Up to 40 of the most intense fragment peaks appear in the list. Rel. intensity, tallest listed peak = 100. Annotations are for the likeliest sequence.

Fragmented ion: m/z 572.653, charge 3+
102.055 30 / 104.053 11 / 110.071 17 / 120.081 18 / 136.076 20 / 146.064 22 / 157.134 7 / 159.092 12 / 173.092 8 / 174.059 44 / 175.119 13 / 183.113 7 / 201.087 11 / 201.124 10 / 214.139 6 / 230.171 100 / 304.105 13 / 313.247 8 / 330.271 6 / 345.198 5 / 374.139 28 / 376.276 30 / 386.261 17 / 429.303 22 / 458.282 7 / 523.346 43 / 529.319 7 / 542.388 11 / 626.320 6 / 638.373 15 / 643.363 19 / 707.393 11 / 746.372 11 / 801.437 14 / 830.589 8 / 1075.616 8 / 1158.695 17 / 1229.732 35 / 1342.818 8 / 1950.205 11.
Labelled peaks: 230.171 (tag ion); 174.059 (b1); 523.346 (y2); 1229.732 (y6); 376.276 (y1); 102.055 (imm(E)); 374.139 (b3); 146.064 (a1); 429.303 (internal AK[TMT6plex]); 136.076 (imm(Y)); 120.081 (imm(F)); 1158.695 (y5); 638.373 (y3); 801.437 (y4); 707.393 (internal AK[TMT6plex]YD); 104.053 (imm(M)); 201.087 (internal EA); 542.388 (internal IAK[TMT6plex]); 1342.818 (y7); 173.092 (internal EA-CO)
Candidate peptides:
1. [Acetyl]-MEAIAK[TMT6plex]YDFK[TMT6plex] [99%]
Mods: acetylation on the N-terminus, a TMT 6/10/11-plex tag on K6 and a TMT 6/10/11-plex tag on K10; Chemical formula: C74[13C]8H128N14[15N]2O21S; Monoisotopic mass: 1714.9370 Da; Share of listed intensity explained: 72%; Bonds covered: 8 of 9; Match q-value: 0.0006; Protein: Growth factor receptor-bound protein 2 (GRB2, P62993); Residues: 1-10; Species: Homo sapiens; Neutral mass: 1714.937 Da

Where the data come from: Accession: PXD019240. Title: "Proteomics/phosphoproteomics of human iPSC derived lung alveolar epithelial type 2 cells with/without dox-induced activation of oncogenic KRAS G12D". The sample analysed here came from Homo sapiens. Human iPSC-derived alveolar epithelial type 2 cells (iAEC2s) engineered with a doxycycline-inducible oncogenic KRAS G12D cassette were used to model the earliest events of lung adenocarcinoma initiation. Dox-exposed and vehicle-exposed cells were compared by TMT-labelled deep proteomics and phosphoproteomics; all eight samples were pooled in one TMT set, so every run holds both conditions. Experimental condition: strain: iPSC line with NKX2-1 GFP and SFTPC tdTomato reporters; material: iPSC-derived alveolar epithelial type 2 cells; genotype: doxycycline-inducible KRAS G12D in AAVS1; extract: whole proteome; tmt mix: doxycycline vs vehicle. Proteins were subjected to digestion with trypsin. MS/MS acquired on Q Exactive HF-X. Fragment peaks have been charge-reduced to 1+ wherever their charge could be determined.